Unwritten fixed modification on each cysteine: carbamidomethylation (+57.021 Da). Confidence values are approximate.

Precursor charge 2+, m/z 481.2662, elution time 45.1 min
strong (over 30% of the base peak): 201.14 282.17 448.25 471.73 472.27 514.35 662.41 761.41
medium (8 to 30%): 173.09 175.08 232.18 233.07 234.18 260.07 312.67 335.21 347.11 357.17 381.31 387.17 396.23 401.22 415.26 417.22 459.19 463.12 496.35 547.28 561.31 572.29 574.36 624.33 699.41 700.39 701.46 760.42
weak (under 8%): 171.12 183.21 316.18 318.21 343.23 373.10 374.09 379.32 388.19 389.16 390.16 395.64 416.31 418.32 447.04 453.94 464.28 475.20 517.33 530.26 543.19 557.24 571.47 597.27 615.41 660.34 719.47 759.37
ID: VTVTLTDGR (high, 99%)
Mods: none; Elemental formula: C40H72N12O15; Precursor error: -6.4 ppm; Intensity explained: 53%; Cleavages seen: 7 of 8; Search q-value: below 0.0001; Protein: PDZ domain-containing protein (AB1Y20_000665, A0AB34K788); Precursor neutral mass: 960.518 Da; Order not shown by the fragments: V1-T2
Identified fragments: 175.08 = y1 +R, 232.18 = y2 +G, 347.11 = y3 +D, 448.25 = y4 +T, 561.31 = y5 +L, 662.41 = y6 +T, 761.41 = y7 +V, 381.31 = y7^2, 201.14 = b2 +VT, 401.22 = b4 +VT, 514.35 = b5 +L, 615.41 = b6 +T, 183.21 = b2-H2O, 282.17 = b3-H2O, 496.35 = b5-H2O, 173.09 = a2, 472.27 = prec-H2O^2

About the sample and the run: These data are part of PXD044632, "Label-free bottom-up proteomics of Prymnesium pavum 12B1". The analysed material came from Prymnesium parvum. Protease for the digest: trypsin. How were the spectra acquired? On Orbitrap Fusion, using CID. Expect fragment mass errors of up to 0.5 m/z.